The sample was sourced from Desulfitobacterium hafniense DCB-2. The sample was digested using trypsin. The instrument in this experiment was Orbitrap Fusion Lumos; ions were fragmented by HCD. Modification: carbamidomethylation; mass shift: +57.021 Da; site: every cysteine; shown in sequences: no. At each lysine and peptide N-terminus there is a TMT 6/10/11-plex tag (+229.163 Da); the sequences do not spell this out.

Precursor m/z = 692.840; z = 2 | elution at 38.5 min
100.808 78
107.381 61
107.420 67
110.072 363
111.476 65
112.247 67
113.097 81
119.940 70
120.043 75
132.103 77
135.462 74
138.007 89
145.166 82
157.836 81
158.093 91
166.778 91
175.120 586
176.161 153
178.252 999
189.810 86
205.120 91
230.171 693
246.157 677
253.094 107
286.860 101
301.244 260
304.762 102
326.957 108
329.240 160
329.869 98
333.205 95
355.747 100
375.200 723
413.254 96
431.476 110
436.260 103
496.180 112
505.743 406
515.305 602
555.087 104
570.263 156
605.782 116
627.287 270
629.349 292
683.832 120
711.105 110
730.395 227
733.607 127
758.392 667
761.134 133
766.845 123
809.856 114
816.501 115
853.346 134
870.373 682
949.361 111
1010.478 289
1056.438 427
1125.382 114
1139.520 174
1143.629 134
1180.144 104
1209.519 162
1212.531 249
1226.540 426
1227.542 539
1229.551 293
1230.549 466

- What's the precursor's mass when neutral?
  Take the m/z, subtract 1.00728, multiply what remains by 2, and you get 1383.665 Da.

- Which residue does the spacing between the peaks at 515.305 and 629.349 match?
  For a gap of 114.044, the match is asparagine (N), with residue mass 114.043.

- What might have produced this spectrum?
  VADNEHDEAR (very strong, 99%)

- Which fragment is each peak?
  y1 +R 175.120 | y2 +A 246.157 | y3 +E 375.200 | y5 +HD 627.287 | y7 +NE 870.373 | y9 +AD 1056.438 | b1 +V 329.240 | b3 +AD 515.305 | b4 +N 629.349 | b5 +E 758.392 | b7 +HD 1010.478 | b7 2+ 505.743 | b8 +E 1139.520 | b8 2+ 570.263 | b9 2+ +A 605.782 | y1-NH3 158.093 | y7-NH3 853.346 | a1 301.244 | a5 730.395 | precursor-H2O 2+ 683.832 | int HD 253.094 | int DNEH 496.180 | imm(H) 110.072 | intact tag 230.171

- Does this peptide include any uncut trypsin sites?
  None were missed.